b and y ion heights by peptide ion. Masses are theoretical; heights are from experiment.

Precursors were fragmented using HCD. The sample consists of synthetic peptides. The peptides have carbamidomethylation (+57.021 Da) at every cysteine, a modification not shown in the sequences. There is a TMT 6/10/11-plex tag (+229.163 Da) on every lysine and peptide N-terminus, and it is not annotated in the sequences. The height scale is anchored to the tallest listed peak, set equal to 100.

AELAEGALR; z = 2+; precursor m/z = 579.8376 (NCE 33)
175.119(80) [y1]|301.207(26) [b1]|416.262(78) [y4]
430.250(40) [b2]|543.334(29) [b3]|545.304(9) [y5]
614.371(41) [b4]|616.341(22) [y6]|729.425(34) [y7]
743.414(63) [b5]|800.435(53) [b6]|858.468(32) [y8]
871.472(100) [b7]|984.556(39) [b8]

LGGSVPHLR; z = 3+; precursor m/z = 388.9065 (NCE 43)
175.119(94) [y1]|213.135(41) [y3(2+)]|261.661(12) [y4(2+)]
288.203(54) [y2]|343.254(45) [b1]|400.276(46) [b2]
425.262(59) [y3]|457.297(100) [b3]|522.315(58) [y4]
544.329(60) [b4]|643.398(2) [b5]

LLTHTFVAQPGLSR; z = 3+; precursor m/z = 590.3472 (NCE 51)
175.119(26) [y1]|262.151(7) [y2]|265.158(1) [y5(2+)]
343.254(88) [b1]|347.726(20) [b4(2+)]|398.250(11) [b5(2+)]
432.257(9) [y4]|456.338(92) [b2]|471.784(1) [b6(2+)]
529.309(27) [y5]|557.386(100) [b3]|657.368(2) [y6]
694.445(4) [b4]|728.405(11) [y7]|795.493(1) [b5]
827.473(5) [y8]|974.542(3) [y9]

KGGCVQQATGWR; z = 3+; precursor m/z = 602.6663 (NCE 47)
175.119(100) [y1]|294.218(4) [b1(2+)]|322.728(5) [b2(2+)]
351.239(17) [b3(2+)]|361.198(8) [y2]|418.220(12) [y3]
431.254(48) [b4(2+)]|480.789(19) [b5(2+)]|519.267(16) [y4]
544.818(35) [b6(2+)]|587.428(4) [b1]|590.305(18) [y5]
608.847(12) [b7(2+)]|718.363(7) [y6]|846.422(7) [y7]
861.502(8) [b4]|960.570(5) [b5]|1088.629(3) [b6]
1219.564(6) [y11]

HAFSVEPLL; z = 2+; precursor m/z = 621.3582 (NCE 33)
132.102(3) [y1]|245.186(25) [y2]|336.687(29) [b4(2+)]
342.239(79) [y3]|367.229(16) [b1]|386.221(9) [b5(2+)]
438.266(20) [b2]|450.742(29) [b6(2+)]|471.281(3) [y4]
499.269(37) [b7(2+)]|555.811(2) [b8(2+)]|585.335(28) [b3]
672.367(40) [b4]|771.435(33) [b5]|900.478(100) [b6]
1110.615(2) [b8]

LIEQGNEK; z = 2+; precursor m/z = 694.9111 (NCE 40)
343.254(100) [b1]|376.276(56) [y1]|456.338(47) [b2]
505.318(15) [y2]|585.381(41) [b3]|619.361(9) [y3]
676.383(33) [y4]|713.440(12) [b4]|770.461(16) [b5]
804.441(18) [y5]|884.504(10) [b6]|933.484(21) [y6]
1046.568(15) [y7]